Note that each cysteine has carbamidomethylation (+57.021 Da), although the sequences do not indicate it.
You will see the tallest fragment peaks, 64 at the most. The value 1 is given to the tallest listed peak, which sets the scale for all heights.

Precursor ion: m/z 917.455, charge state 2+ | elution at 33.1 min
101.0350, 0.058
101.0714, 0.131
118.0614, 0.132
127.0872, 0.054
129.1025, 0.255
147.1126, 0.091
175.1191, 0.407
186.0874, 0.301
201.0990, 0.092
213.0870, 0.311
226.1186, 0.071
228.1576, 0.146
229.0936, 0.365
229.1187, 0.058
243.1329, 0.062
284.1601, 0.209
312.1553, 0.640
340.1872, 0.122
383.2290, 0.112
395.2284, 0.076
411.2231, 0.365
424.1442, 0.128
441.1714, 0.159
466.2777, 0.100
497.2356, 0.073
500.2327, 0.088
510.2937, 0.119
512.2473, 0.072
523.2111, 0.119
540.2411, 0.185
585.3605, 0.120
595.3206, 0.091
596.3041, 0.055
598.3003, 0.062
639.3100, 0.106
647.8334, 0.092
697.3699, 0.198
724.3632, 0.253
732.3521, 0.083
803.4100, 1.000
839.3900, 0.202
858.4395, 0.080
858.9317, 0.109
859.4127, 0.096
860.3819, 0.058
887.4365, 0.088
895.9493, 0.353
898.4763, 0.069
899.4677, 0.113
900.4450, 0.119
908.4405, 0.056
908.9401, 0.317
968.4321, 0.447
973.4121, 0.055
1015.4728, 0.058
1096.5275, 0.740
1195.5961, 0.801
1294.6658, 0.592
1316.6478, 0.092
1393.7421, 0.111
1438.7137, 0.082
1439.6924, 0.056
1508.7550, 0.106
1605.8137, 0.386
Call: [+43.0058]-GQPDVVVKEDEEYKR
Estimated confidence: very strong
Mods: carbamylation on the N-terminus
Molecular formula: C78H124N22O29
Theoretical neutral mass: 1832.8905 Da
Share of listed intensity explained: 73%
Protein's organism: Homo sapiens
Residues whose order the peaks leave open: Y13-K14
Labelled peaks:
175.1191 → y(1)
466.2777 → y(3)
595.3206 → y(4)
724.3632 → y(5)
839.3900 → y(6)
968.4321 → y(7)
1096.5275 → y(8)
1195.5961 → y(9)
598.3003 → y(9)++
1294.6658 → y(10)
647.8334 → y(10)++
1393.7421 → y(11)
697.3699 → y(11)++
1508.7550 → y(12)
1605.8137 → y(13)
803.4100 → y(13)++
101.0350 → b(1)
229.0936 → b(2)
441.1714 → b(4)
540.2411 → b(5)
639.3100 → b(6)
858.4395 → y(14)-H2O++
858.9317 → y(14)-NH3++
424.1442 → b(4)-NH3
523.2111 → b(5)-NH3
201.0990 → a(2)
512.2473 → a(5)
908.4405 → prec-H2O++
908.9401 → prec-NH3++
213.0870 → internal-PD
226.1186 → internal-QP
312.1553 → internal-PDV
411.2231 → internal-PDVV
510.2937 → internal-PDVVV
101.0714 → immonium Q

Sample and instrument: Sample organism: Homo sapiens. Proteins were proteolysed with trypsin. Fragmentation | HCD.